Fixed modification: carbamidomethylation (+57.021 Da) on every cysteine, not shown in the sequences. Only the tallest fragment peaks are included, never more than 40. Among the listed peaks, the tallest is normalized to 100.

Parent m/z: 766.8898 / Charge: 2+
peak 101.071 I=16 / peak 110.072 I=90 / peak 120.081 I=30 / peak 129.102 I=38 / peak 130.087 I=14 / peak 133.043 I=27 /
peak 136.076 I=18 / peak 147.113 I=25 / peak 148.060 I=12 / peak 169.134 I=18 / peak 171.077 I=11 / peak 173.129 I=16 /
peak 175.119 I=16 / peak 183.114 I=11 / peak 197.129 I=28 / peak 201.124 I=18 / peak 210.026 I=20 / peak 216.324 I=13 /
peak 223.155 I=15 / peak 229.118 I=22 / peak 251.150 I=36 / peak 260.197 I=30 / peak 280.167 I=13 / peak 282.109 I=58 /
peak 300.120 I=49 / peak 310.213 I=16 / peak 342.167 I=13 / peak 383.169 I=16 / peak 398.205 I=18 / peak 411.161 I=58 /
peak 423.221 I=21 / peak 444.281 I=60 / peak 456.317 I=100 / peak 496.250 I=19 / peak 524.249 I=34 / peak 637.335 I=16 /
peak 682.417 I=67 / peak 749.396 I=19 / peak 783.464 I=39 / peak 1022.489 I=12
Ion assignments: y_1+ = 147.113, y_2+ = 260.197, y_4+ = 456.317, y_6+ = 682.417, y_7+ = 783.464, b_2+ = 229.118, y_1-H2O+ = 129.102, y_1-NH3+ = 130.087, a_2+ = 201.124, int. PVL = 310.213, int. PEPV = 423.221, immonium C(cam) = 133.043
Putative IDs:
* IDCTM[Oxidation]LTPEPVLK (0.99)
Modified residues: oxidation on M5
Monoisotopic mass: 1531.7626 Da
Bonds covered: 6 of 12
From protein: Glycine--tRNA ligase (Gars1, Q9CZD3)
Position in protein: 168-180
Peptide ends: one end was not made by the enzyme

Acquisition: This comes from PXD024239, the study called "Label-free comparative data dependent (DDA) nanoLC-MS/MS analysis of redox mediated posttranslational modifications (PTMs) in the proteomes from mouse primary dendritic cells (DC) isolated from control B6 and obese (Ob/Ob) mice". The sample derives from Mus musculus. Splenic dendritic cells (Flt3-L expanded) lysed; reduced (TCEP), alkylated (iodoacetamide), digested with Lys-C, trypsin and Glu-C; C18 desalted. Easy nLC 1000, 120 min gradient, Q Exactive HF positive DDA top15 HCD; technical duplicates. Proteins were cut into peptides with trypsin. Mass spectrometer used: Q Exactive HF.